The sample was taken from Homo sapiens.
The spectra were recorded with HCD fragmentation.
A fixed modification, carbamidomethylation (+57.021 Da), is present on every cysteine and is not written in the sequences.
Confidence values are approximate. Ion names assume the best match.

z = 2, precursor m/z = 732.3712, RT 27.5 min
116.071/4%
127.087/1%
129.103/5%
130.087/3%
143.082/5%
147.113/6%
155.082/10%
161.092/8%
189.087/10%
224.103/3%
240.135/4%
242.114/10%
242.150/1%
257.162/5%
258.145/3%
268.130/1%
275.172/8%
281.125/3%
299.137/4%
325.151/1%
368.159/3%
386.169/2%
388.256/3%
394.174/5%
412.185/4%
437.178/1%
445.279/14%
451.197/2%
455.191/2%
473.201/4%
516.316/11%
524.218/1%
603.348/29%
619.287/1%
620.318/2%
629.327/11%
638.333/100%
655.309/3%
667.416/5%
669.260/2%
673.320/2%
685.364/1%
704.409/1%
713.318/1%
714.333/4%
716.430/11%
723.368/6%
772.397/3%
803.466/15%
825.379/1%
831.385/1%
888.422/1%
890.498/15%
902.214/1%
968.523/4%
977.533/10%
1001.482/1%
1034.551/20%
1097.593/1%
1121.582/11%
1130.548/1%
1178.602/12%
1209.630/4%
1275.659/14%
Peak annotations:
147.11: y1 +K
275.17: y2 +Q
388.26: y3 +L
445.28: y4 +G
516.32: y5 +A
603.35: y6 +S
716.43: y7 +I
803.47: y8 +S
890.50: y9 +S
977.53: y10 +S
1034.55: y11 +G
1121.58: y12 +S
1178.60: y13 +G
1275.66: y14 +P
638.33: y14^2
189.09: b2 +ST
129.10: y1-H2O
130.09: y1-NH3
257.16: y2-H2O
629.33: y14-H2O^2
268.13: b3-H2O
325.15: b4-H2O
412.19: b5-H2O
161.09: a2
258.15: a3
723.37: precursor-H2O^2
127.09: int. PG-CO
155.08: int. PG
224.10: int. PGS-H2O
242.11: int. PGS
242.15: int. LQ
299.14: int. PGSG
386.17: int. PGSGS
473.20: int. PGSGSS
Top candidate: STPGSGSSSISAGLQK (very strong)
Modifications: none | Monoisotopic mass: 1462.7264 Da | Protein's organism: Homo sapiens | Neutral mass: 1462.728 Da